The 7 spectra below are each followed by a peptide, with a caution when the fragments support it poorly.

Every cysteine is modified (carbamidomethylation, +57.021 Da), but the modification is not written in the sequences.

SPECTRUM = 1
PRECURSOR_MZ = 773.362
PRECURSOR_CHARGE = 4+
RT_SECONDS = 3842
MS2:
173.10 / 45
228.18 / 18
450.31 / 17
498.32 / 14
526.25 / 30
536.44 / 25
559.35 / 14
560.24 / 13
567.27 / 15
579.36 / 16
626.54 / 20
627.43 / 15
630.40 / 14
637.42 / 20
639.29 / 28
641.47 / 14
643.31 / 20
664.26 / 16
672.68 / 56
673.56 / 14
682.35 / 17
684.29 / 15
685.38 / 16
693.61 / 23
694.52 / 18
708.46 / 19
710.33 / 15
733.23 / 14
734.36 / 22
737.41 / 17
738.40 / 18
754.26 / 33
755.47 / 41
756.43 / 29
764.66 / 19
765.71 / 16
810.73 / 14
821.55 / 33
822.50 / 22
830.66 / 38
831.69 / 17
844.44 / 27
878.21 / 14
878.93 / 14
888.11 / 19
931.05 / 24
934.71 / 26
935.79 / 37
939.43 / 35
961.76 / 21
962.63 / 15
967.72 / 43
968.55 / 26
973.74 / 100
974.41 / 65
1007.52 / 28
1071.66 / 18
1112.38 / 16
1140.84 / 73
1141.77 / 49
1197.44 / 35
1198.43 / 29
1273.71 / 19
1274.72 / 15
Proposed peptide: ATN[Deamidated]GDTHLGGEDFDLCLSDHILEEFRK
Confidence: unlikely, 30%
Next best: ATNGDTHLGGEDFDLCLSDHILEEFRK selected as M+1 [unlikely, 15%]
Peak assignments for the leading candidate: 173.10 = b2 | 450.31 = y3 | 536.44 = y8^2+ | 579.36 = y4 | 637.42 = y10^2+ | 708.46 = y5 | 821.55 = y6 | 822.50 = y6 13C | 830.66 = y13^2+ | 888.11 = y14^2+ | 934.71 = y7 | 961.76 = y15^2+ | 973.74 = y25^3+ | 1007.52 = y26^3+ | 1071.66 = y8 | 1112.38 = y18^2+ | 1140.84 = y19^2+ | 1197.44 = y20^2+ | 1273.71 = y10 | 1274.72 = y10 13C

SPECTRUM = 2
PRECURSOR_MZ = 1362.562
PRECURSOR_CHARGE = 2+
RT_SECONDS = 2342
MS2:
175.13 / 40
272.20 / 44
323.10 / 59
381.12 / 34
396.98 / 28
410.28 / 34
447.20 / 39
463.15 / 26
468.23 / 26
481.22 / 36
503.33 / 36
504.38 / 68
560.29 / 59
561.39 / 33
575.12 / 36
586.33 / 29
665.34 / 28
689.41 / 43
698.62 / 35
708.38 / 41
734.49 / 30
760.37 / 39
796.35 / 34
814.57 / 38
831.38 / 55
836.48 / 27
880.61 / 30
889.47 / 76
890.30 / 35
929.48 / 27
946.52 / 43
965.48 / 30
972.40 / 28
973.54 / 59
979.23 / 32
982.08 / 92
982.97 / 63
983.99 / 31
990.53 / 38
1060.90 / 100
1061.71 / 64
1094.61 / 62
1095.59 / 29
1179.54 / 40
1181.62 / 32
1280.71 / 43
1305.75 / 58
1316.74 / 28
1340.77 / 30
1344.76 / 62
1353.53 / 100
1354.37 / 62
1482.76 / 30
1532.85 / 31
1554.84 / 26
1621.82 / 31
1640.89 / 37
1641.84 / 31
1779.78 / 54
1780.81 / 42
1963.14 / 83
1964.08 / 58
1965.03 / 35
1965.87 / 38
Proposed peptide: NTEDGSNLLDDEDEDDDAANAGGAATK selected as M+1
Confidence: probable, 85%
Mods: none
Formula: C105H163N31O54
Organism: Trypanosoma brucei
Residues the ladder does not order: N1-S6, N7-L9, D10-D13, E14-D16, D17-A18, N20-A21, G23-K27
Peak assignments: 447.20 = y5 | 504.38 = y6 | 586.33 = b6-18 | 689.41 = y8 | 760.37 = y9 | 831.38 = b8 or y10 | 929.48 = y11-17 | 946.52 = y11 | 1060.90 = y21^2+ | 1305.75 = y14 | 1353.53 = parent-18^2+ | 1779.78 = y18 | 1780.81 = y18 13C

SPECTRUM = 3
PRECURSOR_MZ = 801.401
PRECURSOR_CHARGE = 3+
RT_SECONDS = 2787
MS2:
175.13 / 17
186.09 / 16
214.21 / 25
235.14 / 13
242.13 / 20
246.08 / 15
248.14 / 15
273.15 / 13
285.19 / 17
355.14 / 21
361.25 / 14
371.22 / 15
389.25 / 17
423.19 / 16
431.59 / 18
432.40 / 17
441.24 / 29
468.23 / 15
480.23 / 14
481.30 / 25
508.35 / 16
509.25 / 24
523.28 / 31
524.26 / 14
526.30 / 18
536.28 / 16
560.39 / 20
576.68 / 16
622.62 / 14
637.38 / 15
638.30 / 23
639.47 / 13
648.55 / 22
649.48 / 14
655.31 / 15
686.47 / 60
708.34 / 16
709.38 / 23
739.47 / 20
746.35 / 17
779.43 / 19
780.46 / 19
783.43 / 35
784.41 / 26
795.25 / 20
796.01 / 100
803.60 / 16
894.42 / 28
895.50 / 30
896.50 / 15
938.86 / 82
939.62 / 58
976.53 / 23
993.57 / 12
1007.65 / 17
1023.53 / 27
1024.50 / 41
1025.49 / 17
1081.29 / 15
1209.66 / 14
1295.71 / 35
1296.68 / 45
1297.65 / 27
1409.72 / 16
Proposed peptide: QLFHPEQLISGKEDAAN[Deamidated]NYAR
Confidence: likely, 65%
Next best: QLFHPEQLISGKEDAANN[Deamidated]YAR [unlikely, 25%]
Organism: Trypanosoma brucei
Peak assignments for the leading candidate: 175.13 = y1 | 214.21 = a2 | 242.13 = b2 | 246.08 = y2 | 361.25 = a3 | 371.22 = b3-18 | 389.25 = b3 | 508.35 = b4-18 or y14^3+ | 509.25 = b4-17 | 523.28 = y4 | 524.26 = y4 13C | 526.30 = b4 | 576.68 = y10^2+ | 638.30 = y5 | 709.38 = y6 | 780.46 = y7 | 895.50 = y8 | 896.50 = y8 13C | 938.86 = y17^2+ | 976.53 = b8-17 | 993.57 = b8 | 1007.65 = y18^2+ | 1024.50 = y9 | 1025.49 = y9 13C | 1081.29 = y19^2+ | 1209.66 = y11 | 1296.68 = y12 | 1297.65 = y12 13C | 1409.72 = y13

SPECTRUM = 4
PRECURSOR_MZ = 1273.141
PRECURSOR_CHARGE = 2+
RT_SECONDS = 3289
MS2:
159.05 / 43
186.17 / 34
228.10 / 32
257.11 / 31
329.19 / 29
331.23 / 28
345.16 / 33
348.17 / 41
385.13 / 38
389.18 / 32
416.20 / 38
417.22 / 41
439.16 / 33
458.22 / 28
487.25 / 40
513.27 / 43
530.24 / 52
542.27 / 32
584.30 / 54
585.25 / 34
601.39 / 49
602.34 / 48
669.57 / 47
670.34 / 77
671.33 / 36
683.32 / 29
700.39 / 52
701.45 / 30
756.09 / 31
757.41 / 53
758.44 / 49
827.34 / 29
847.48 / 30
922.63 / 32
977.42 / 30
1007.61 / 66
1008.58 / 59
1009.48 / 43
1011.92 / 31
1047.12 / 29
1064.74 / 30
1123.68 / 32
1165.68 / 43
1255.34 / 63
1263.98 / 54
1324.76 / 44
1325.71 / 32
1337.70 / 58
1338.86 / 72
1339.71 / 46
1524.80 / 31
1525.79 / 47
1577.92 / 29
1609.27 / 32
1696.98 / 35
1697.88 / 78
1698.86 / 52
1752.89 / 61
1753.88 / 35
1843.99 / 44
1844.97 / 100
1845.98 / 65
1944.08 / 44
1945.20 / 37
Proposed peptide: NAACLAVFGDSITTDHISPAGNIAK selected as M+2
Confidence: likely, 80%
Next best: NAACLAVFGDSITTDHISPAGN[Deamidated]IAK selected as M+1 [unlikely, 15%]
Organism: Trypanosoma brucei
Peak assignments for the leading candidate: 186.17 = b2 | 257.11 = b3 | 331.23 = y3 | 389.18 = a4 | 417.22 = b4 | 513.27 = b5-17 | 530.24 = b5 | 584.30 = b6-17 | 601.39 = b6 | 670.34 = y7 | 671.33 = y7 13C | 683.32 = b7-17 | 700.39 = b7 | 701.45 = b7 13C | 757.41 = y8 | 847.48 = b8 | 922.63 = y18^2+ | 1007.61 = y10 | 1324.76 = y13 | 1325.71 = y13 13C | 1524.80 = y15 | 1696.98 = y17 | 1843.99 = y18

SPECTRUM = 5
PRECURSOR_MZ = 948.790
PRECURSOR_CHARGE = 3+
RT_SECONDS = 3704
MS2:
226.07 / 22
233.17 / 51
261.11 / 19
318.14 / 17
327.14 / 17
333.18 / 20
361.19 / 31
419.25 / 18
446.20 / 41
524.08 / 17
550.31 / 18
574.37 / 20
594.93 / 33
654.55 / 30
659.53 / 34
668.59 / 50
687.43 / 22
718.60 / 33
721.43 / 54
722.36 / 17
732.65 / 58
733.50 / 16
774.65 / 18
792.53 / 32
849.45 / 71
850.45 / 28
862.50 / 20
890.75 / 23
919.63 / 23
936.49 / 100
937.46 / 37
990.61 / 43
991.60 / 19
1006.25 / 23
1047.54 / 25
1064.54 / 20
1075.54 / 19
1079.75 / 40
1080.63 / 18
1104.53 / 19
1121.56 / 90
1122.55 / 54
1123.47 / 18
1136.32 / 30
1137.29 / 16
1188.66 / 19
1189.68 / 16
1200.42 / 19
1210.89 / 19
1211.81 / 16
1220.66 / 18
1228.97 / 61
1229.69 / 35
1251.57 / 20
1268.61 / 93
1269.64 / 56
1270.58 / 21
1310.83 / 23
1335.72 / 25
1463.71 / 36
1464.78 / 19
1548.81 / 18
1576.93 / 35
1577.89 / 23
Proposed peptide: AGPYGQIFRPDNFIFGQSGAGNNW[Dioxidation]AK
Confidence: likely, 80%
Peak assignments: 226.07 = b3 | 361.19 = y6^2+ | 419.25 = y3-17 | 446.20 = b5 | 550.31 = y4 | 574.37 = b6 | 687.43 = b7 | 721.43 = y6 | 722.36 = y6 13C | 732.65 = b13^2+ | 792.53 = y7 | 849.45 = y8 | 850.45 = y8 13C | 862.50 = b15^2+ | 936.49 = y9 | 937.46 = y9 13C | 990.61 = b9 | 991.60 = b9 13C | 1006.25 = y18^2+ | 1047.54 = y10-17 | 1064.54 = y10 | 1079.75 = y19^2+ | 1104.53 = y11-17 | 1121.56 = y11 | 1122.55 = y11 13C | 1136.32 = y20^2+ | 1200.42 = y21^2+ | 1228.97 = y22^2+ | 1251.57 = y12-17 | 1268.61 = y12 | 1269.64 = y12 13C | 1463.71 = b13 | 1464.78 = b13 13C | 1576.93 = b14 | 1577.89 = b14 13C

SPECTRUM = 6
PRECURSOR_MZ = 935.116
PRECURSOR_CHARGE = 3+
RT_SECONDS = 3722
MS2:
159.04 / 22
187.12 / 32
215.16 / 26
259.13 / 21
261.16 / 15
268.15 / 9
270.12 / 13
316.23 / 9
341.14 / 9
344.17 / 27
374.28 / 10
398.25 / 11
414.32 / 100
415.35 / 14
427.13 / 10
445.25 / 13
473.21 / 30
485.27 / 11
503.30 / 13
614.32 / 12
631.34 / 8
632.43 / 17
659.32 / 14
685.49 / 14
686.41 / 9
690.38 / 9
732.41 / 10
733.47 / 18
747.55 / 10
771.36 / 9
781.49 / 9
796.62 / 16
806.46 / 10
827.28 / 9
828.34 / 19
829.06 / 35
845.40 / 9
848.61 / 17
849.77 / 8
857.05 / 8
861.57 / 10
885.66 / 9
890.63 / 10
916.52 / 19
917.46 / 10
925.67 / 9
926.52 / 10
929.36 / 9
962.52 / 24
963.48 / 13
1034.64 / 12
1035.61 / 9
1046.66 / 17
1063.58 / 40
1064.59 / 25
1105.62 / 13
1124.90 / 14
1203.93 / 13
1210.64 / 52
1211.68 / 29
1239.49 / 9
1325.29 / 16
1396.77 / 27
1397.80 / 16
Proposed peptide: GPN[Deamidated]GASAGVGAQHSQCFAAWYASIPGLK
Confidence: probable, 95%
Mods: deamidation on N3
Formula: C124H183N35O38S
Organism: Trypanosoma brucei
Residues the ladder does not order: G1-P2, G8-V9, G10-S14, Q15-A18, S23-I24, P25-K28
Peak assignments: 159.04 = immonium W | 270.12 = b3 | 398.25 = b5 | 414.32 = y4 | 415.35 = y4 13C | 485.27 = b6 | 614.32 = y6 | 685.49 = y7 | 806.46 = y14^2+ | 848.61 = y8 | 849.77 = y8 13C | 885.66 = b19^2+ | 929.36 = parent-18^3+ | 1034.64 = y9 | 1035.61 = y9 13C | 1046.66 = y19^2+ | 1105.62 = y10 | 1124.90 = y21^2+ | 1203.93 = y23^2+ | 1239.49 = y24^2+ | 1325.29 = y26^2+

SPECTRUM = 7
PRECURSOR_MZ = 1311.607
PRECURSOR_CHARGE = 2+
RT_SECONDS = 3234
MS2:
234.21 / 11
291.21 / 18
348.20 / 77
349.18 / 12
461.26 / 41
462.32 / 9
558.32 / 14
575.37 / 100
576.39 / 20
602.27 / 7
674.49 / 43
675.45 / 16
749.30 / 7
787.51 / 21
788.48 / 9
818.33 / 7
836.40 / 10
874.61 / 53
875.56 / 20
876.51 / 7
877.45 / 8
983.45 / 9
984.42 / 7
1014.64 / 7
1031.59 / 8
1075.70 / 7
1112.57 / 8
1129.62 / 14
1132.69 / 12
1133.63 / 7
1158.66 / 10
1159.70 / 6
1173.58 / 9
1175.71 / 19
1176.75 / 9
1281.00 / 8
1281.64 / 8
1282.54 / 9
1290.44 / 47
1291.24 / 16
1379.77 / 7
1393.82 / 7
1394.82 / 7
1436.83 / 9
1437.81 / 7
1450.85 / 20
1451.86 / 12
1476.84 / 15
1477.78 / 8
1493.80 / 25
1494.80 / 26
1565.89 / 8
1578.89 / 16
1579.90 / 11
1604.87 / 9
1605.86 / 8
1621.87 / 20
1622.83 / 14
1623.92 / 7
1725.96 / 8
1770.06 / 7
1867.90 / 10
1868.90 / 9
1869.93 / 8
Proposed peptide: FSSCGGGGGSFGAGGGFGSR[Deamidated]SLVNLGGSK
Confidence: probable, 90%
Mods: citrullination on R20
Formula: C110H168N34O39S
Organism: Homo sapiens
Residues the ladder does not order: F1-F11, G12-A13, G16-F17, G18-S19, S28-K29
Peak assignments: 234.21 = y2 | 291.21 = y3 | 348.20 = y4 | 461.26 = y5 | 462.32 = y5 13C | 558.32 = y6-17 | 575.37 = y6 | 576.39 = y6 13C | 674.49 = y7 | 675.45 = y7 13C | 749.30 = b9-18 | 787.51 = y8 | 788.48 = y8 13C | 836.40 = b10-18 | 874.61 = y9 | 875.56 = y9 13C | 983.45 = b11-18 | 1014.64 = y10-17 | 1031.59 = y10 | 1129.62 = b13 | 1158.66 = y12-17 | 1159.70 = y12-17 13C | 1175.71 = y12 | 1176.75 = y12 13C | 1282.54 = b16-18 | 1379.77 = y14 | 1436.83 = y15 | 1437.81 = y15 13C | 1476.84 = y16-17 | 1477.78 = y16-17 13C | 1493.80 = y16 | 1494.80 = y16 13C | 1604.87 = y18-17 | 1605.86 = y18-17 13C | 1621.87 = y18 | 1622.83 = y18 13C

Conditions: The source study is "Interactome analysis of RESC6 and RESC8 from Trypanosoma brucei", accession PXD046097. Organism of origin: Trypanosoma brucei. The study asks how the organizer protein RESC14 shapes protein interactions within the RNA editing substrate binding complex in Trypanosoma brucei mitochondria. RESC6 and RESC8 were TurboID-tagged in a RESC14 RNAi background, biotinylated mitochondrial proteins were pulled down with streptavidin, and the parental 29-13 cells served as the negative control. Proteins were proteolysed with trypsin. Mass spectrometer Orbitrap Fusion Lumos, fragmentation HCD. Fragment tolerance: 0.5 m/z.